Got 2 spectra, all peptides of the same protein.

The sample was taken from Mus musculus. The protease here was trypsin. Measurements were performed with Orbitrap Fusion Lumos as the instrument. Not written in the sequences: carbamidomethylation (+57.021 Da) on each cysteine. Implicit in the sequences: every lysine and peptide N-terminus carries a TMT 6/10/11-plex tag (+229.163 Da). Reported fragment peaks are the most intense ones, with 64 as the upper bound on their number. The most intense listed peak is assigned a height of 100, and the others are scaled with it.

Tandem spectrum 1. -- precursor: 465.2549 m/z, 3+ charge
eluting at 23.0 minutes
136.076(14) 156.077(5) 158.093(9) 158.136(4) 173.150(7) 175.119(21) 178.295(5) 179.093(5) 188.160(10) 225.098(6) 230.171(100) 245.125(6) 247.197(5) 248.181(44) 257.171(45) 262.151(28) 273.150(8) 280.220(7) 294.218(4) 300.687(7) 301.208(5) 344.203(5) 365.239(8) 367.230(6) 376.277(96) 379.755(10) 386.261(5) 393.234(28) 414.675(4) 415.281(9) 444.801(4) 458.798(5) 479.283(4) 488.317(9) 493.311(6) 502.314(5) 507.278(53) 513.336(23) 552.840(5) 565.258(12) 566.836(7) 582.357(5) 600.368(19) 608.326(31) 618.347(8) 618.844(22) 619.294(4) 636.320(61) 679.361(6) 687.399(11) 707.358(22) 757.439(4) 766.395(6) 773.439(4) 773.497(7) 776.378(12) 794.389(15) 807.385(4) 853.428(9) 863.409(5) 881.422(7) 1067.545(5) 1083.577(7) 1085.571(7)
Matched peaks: [(230.171, "whole tag"), (376.277, "y1+"), (636.320, "b3+"), (507.278, "b2+"), (257.171, "y2++"), (608.326, "a3+"), (393.234, "b1+"), (513.336, "y2+"), (707.358, "b4+"), (600.368, "y3+"), (794.389, "b5+"), (136.076, "imm(Y)"), (776.378, "b5-H2O+"), (687.399, "y4+"), (853.428, "a6+"), (365.239, "a1+"), (300.687, "y3++"), (881.422, "b6+"), (766.395, "a5+"), (225.098, "SH internal"), (679.361, "a4+"), (863.409, "b6-H2O+"), (344.203, "y4++"), (582.357, "y3-H2O+"), (479.283, "a2+"), (619.294, "b3-NH3+")]
Sequence: YNEASSHK
P(correct): 99%

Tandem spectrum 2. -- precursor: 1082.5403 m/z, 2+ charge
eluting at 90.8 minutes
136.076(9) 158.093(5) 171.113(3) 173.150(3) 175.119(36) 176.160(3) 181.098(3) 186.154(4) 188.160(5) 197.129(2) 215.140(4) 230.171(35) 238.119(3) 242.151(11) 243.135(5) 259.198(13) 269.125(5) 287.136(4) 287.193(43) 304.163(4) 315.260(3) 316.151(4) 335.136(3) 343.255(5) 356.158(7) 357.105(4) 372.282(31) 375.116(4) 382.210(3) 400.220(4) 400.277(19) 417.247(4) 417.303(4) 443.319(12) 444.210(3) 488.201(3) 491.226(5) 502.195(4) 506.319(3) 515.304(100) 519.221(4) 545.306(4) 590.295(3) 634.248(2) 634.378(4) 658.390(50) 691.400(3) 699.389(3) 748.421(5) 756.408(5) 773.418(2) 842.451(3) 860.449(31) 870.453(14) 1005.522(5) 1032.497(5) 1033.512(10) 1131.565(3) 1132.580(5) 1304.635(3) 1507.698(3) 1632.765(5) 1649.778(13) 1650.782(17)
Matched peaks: [(515.304, "b3+"), (658.390, "y5+"), (287.193, "b1+"), (175.119, "y1+"), (230.171, "whole tag"), (860.449, "y7+"), (372.282, "a2+"), (400.277, "b2+"), (1650.782, "y15+ 13C"), (870.453, "b7+"), (259.198, "a1+"), (1649.778, "y15+"), (242.151, "LQ internal"), (1033.512, "b8+"), (136.076, "imm(Y)"), (356.158, "PSGN internal"), (243.135, "LE internal"), (158.093, "y1-NH3+"), (1005.522, "a8+"), (1032.497, "y9+"), (1132.580, "b9+"), (756.408, "b6+"), (1632.765, "y15-NH3+"), (417.247, "y3+"), (215.140, "LE-CO internal"), (287.136, "y2-NH3+"), (519.221, "PSGNY internal"), (316.151, "SDL internal"), (375.116, "GDSD internal"), (400.220, "y3-NH3+"), (304.163, "y2+"), (545.306, "y4+"), (335.136, "GNY internal"), (1131.565, "y10+"), (699.389, "b5+"), (444.210, "SDLQ internal"), (1304.635, "b11+"), (773.418, "y6+")]
Sequence: GIDPSGNYVGDSDLQLER
P(correct): 99%

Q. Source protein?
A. Tubulin beta-3 chain (Tubb3, Q9ERD7).

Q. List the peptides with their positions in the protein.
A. GIDPSGNYVGDSDLQLER (29-46), YNEASSHK (51-58).

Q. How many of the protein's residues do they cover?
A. That is 26 of 450 residues, so 6%.